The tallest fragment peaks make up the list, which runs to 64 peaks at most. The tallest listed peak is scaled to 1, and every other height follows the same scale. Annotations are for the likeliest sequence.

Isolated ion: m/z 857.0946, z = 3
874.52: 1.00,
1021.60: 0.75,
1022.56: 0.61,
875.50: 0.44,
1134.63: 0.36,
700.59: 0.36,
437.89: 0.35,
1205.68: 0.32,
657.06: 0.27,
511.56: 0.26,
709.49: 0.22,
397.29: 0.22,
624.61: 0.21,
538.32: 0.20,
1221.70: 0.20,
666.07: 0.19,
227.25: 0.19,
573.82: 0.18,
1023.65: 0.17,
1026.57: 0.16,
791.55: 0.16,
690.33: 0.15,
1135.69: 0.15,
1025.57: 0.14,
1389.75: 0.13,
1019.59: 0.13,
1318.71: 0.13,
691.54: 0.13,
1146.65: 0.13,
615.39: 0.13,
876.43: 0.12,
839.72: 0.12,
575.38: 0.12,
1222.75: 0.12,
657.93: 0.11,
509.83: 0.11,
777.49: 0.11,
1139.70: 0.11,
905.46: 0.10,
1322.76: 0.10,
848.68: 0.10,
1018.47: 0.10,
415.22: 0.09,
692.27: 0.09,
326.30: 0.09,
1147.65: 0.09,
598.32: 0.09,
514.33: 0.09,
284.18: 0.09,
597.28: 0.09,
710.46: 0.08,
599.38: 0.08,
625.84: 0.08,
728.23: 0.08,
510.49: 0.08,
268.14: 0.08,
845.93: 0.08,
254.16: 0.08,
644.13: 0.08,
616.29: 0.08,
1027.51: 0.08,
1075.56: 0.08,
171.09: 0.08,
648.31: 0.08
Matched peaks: 575.38 y5; 690.33 y6 +D; 777.49 y7 +S; 874.52 y8 +P; 437.89 y8^2; 1021.60 y9 +F; 511.56 y9^2; 1134.63 y10 +I; 1221.70 y11 +S; 1322.76 y12 +T; 648.31 b6; 905.46 b9 +GAE; 1018.47 b10 +L; 509.83 b10^2; 1075.56 b11 +G; 538.32 b11^2; 1146.65 b12 +A; 573.82 b12^2; 624.61 b13^2 +T; 848.68 b17^2; 268.14 b3-H2O; 615.39 b13-H2O^2; 666.07 b14-H2O^2; 709.49 b15-H2O^2; 839.72 b17-H2O^2; 875.50 y8 M+1; 1022.56 y9 M+1; 1135.69 y10 M+1; 1147.65 b12 M+1; 1222.75 y11 M+1
Peptide call: ATITNM[Oxidation]GAELGATTSIFPSDDVTLK (0.99)
Modifications: oxidation on M6
Chemical formula: C110H181N27O41S
Calculated mass: 2568.2629 Da
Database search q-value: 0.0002
Taxon: Ruminiclostridium cellulolyticum
Neutral mass: 2568.262 Da
Order not shown by the fragments: A1-M6, G7-E9, D21-K25

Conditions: Recorded for this sample: organism: Ruminiclostridium cellulolyticum + Desulfovibrio vulgaris + Methanospirillum hungatei + Methanosaeta concilii; strain: H10 + Hildenborough + JF-1 + GP6; material: cells (quad-culture cell pellet); medium: modified VM medium with 10 g/L cellulose. Digested with trypsin. Acquisition details: instrument LTQ Orbitrap Elite, fragmentation HCD. Expect fragment mass errors of up to 0.5 m/z.